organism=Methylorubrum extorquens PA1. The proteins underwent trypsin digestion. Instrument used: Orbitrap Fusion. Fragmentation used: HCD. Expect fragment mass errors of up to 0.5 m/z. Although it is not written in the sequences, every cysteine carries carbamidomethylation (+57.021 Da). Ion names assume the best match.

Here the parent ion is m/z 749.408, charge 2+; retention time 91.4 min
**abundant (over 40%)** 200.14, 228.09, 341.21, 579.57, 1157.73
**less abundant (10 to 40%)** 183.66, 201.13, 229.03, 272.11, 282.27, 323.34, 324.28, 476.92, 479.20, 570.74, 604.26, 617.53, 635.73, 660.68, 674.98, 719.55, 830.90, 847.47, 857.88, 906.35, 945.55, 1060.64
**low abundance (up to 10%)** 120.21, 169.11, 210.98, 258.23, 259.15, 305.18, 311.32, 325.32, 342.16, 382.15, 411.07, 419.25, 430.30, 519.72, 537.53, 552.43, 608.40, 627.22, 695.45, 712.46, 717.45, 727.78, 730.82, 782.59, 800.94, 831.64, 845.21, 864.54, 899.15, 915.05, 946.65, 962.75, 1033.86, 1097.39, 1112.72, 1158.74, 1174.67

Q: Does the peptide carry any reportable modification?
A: No, none to report.

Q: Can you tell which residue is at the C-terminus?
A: Arginine, R.

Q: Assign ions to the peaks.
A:
  120.21 imm F
  200.14 a2
  210.98 b2-NH3
  228.09 b2
  272.11 y2
  323.34 b3-H2O
  341.21 b3
  419.25 y3
  579.57 y10²⁺
  635.73 y11²⁺
  660.68 y5
  945.55 y8
  946.65 y8 M+1
  1060.64 y9
  1157.73 y10
  1158.74 y10 M+1

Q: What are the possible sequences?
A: NLLPDDGLQLFPR, 99%